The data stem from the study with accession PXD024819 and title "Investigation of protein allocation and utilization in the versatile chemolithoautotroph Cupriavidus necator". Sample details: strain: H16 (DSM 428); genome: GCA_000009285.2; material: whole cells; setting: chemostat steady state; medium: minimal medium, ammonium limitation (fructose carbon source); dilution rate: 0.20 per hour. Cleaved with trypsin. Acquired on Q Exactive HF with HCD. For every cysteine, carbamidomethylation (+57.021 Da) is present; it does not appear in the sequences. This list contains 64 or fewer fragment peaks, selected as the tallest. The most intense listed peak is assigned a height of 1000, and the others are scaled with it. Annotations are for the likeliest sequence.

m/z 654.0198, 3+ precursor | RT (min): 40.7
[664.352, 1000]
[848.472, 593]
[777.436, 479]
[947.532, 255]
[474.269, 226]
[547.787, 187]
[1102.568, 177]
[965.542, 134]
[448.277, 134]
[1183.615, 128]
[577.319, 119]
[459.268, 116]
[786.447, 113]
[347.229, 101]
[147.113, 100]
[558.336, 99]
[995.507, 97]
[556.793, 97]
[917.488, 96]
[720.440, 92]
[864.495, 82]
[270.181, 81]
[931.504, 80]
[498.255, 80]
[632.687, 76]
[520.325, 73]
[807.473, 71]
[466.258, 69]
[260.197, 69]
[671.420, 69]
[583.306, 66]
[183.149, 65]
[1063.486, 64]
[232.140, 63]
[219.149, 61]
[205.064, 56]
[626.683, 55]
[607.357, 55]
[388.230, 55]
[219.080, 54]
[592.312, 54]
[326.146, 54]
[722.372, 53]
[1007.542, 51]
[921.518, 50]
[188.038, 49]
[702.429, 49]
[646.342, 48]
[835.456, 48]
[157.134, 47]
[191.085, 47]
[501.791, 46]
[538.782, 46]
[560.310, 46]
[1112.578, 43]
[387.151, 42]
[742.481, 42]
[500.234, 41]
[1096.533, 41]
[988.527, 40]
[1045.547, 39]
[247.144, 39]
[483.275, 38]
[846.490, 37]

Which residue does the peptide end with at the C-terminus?
Lysine (K)

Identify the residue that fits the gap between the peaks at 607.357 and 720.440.
That is a gap of 113.083, so it matches leucine or isoleucine (L/I) (residue mass 113.084).

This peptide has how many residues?
The peptide has 19 residues.

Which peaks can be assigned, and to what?
664.352 y6, 848.472 y8, 777.436 y7, 947.532 b10-18, 474.269 b10-18^2+, 547.787 b11-18^2+, 965.542 b10, 448.277 y4, 1183.615 b12, 577.319 y5, 347.229 y3, 147.113 y1, 995.507 y9, 556.793 b11^2+, 720.440 b7, 864.495 b9, 270.181 b3, 931.504 y9-64, 498.255 y9^2+, 632.687 precursor-64^3+, 520.325 b5, 807.473 b8, 466.258 y9-64^2+, 260.197 y2, 583.306 b12-18^2+, 607.357 b6, 219.080 int(M[Oxidation]A), 592.312 b12^2+, 702.429 b7-18, 646.342 y6-18, 191.085 int(M[Oxidation]A-28), 1112.578 b11, 483.275 b10^2+, 846.490 b9-18

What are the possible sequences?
{"VGILHSLSGTM[Oxidation]AISETSLK": "very high, 99%"}
Probable co-eluting peptide: GM[Oxidation]GGAMDLVAGVGR (2+), giving 205.064 b2, 232.140 y2, 388.230 y4, 459.268 y5, 558.336 y6, 671.420 y7, 786.447 y8, 917.488 y9, 988.527 y10, 1045.547 y11, 1102.568 y12